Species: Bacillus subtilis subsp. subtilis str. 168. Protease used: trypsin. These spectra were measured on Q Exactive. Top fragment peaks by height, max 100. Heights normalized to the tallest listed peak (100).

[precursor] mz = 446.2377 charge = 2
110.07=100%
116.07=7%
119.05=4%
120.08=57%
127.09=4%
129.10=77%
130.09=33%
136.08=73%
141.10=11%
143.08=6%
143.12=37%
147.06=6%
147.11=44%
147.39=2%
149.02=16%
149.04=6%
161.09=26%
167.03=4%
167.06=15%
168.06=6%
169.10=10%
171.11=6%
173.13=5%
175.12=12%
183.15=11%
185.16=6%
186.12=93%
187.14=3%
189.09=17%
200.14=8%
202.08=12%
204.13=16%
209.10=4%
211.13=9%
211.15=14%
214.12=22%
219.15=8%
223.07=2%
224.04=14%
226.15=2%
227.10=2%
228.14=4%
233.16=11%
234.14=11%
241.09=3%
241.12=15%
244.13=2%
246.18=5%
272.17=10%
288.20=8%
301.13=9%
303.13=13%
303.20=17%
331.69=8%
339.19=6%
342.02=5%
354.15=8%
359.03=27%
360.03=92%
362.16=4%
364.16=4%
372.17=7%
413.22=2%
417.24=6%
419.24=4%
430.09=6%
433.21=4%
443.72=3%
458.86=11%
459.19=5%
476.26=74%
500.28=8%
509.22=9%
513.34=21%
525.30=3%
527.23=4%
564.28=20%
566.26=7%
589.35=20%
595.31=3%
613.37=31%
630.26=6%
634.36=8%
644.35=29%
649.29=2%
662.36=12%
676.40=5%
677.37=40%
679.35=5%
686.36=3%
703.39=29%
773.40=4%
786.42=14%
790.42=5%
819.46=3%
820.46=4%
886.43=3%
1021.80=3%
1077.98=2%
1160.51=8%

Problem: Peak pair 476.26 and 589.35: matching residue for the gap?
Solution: gap=113.09; residue=leucine or isoleucine (L/I); residue mass=113.08

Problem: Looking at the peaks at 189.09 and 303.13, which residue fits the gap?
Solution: Taking the difference yields 114.04, in agreement with asparagine (N), residue mass 114.04.

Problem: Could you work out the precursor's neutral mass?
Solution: 890.461 Da, obtained as 2 × (m/z − 1.00728).

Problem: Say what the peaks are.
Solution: 175.12 is y1, 272.17 is y2, 419.24 is y3, 476.26 is y4, 589.35 is y5, 703.39 is y6, 790.42 is y7, 189.09 is b2, 303.13 is b3, 686.36 is y6-NH3, 773.40 is y7-NH3, 161.09 is a2, 120.08 is immonium F

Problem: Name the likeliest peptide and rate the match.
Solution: TSNLGFPR
Probability correct: 0.99
Alternative assignments: n/a

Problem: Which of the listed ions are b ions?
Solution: b2 and b3.